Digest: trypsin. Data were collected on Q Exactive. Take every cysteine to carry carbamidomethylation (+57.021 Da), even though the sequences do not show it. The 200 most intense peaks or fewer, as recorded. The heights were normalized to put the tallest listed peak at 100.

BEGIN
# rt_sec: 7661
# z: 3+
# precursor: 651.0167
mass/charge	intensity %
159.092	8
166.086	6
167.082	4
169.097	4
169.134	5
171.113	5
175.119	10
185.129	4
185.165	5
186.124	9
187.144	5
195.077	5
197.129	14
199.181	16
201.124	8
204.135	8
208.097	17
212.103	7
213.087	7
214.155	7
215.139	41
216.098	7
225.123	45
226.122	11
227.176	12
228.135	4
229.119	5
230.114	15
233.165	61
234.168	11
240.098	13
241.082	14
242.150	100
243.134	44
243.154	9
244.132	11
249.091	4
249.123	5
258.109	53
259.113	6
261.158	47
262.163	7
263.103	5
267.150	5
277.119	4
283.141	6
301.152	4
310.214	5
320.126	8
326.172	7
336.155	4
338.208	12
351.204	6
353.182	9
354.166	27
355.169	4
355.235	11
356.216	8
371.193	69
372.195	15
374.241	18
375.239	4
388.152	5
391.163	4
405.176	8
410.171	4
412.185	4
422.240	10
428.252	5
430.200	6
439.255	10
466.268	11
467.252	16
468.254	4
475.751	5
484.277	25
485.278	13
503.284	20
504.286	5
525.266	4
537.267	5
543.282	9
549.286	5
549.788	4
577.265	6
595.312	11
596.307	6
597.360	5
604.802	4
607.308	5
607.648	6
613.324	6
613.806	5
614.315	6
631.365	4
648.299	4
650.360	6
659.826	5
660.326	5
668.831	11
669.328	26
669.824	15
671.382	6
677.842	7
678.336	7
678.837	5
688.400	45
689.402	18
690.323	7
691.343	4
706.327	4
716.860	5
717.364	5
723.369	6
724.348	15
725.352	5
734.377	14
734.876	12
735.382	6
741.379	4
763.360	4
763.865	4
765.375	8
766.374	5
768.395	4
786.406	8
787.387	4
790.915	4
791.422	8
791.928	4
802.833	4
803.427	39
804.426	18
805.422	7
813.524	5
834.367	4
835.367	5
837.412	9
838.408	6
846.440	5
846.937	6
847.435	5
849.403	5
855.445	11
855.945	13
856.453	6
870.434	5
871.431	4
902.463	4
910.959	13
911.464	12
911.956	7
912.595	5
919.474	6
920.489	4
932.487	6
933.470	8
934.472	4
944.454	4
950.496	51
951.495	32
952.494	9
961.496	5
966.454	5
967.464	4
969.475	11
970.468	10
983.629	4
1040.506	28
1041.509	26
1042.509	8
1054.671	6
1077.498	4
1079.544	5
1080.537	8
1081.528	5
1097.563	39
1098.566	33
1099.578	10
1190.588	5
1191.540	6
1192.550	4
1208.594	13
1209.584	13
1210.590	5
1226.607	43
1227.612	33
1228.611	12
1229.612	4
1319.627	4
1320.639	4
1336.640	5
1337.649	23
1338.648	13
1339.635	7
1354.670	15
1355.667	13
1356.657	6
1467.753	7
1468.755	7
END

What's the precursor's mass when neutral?
1950.028 Da, obtained as 3 × (m/z − 1.00728).

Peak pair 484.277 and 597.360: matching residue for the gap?
The observed gap, 113.083, agrees with the residue mass of leucine or isoleucine (L/I), 113.084.

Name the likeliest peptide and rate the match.
IQELLQEFFDGKELNK
Confidence: confident

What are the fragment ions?
b2: 242.150
b3: 371.193
int. QE: 258.109
y8: 950.496
y2: 261.158
b2-NH3: 225.123
y6: 688.400
int. EL: 243.134
y10: 1226.607
int. EL-CO: 215.139
y7: 803.427
y9: 1097.563
y9 M+1: 1098.566
y10 M+1: 1227.612
y8 M+1: 951.495
b3-NH3: 354.166
y11-NH3 2+: 669.328
b4: 484.277
y11-NH3: 1337.649
y4: 503.284
y3: 374.241
y7 M+1: 804.426
y6 M+1: 689.402
int. LL-CO: 199.181
b4-NH3: 467.252
y11: 1354.670
b3 M+1: 372.195
y11-NH3 2+ M+1: 669.824
int. QE-CO: 230.114
y12 2+: 734.377
y14 2+ M+1: 855.945
int. QE-H2O: 240.098
b4 M+1: 485.278
y10-H2O: 1208.594
y15-NH3 2+: 910.959
y11-NH3 M+1: 1338.648
y11 M+1: 1355.667
y12 2+ M+1: 734.876
y15-NH3 2+ M+1: 911.464
int. ELL-H2O: 338.208
int. LL: 227.176
y10 M+2: 1228.611
y14 2+: 855.445
b4-H2O: 466.268
int. LLQ: 355.235
y2-NH3: 244.132
y11-H2O 2+: 668.831
y9 M+2: 1099.578
int. GK: 186.124
y8 M+2: 952.494
b2 M+1: 243.154
b3-H2O: 353.182
y9-NH3: 1080.537
y7-NH3: 786.406
int. QEF: 405.176
int. FDG: 320.126
int. ELL: 356.216
y8-NH3: 933.470
y12: 1467.753
y12 M+1: 1468.755
y11 2+: 677.842
y2 M+1: 262.163
a2: 214.155
y7 M+2: 805.422
y14 2+ M+2: 856.453
int. QE M+1: 259.113
y14-H2O 2+ M+1: 846.937
y12 2+ M+2: 735.382
y8-H2O: 932.487
y15 2+: 919.474
y4 M+1: 504.286
y14-H2O 2+: 846.440
y10 2+: 613.806
y9 2+: 549.286
y14-H2O 2+ M+2: 847.435
int. GKEL: 428.252
int. EF-CO: 249.123
y8 2+: 475.751
int. FD: 263.103
y9-H2O: 1079.544
b5: 597.360
int. EF: 277.119
b3-NH3 M+1: 355.169
y8-NH3 M+1: 934.472
int. LN: 228.135
int. DGK: 301.152
b4-NH3 M+1: 468.254
int. FFD: 410.171
y10 M+3: 1229.612
y13 2+: 790.915
y10-H2O 2+: 604.802
y9 2+ M+1: 549.788

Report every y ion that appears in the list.
y2, y3, y4, y6, y7, y8, y9, y10, y11, y12, y13, y14 and y15.

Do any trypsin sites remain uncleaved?
n = 1; after K12.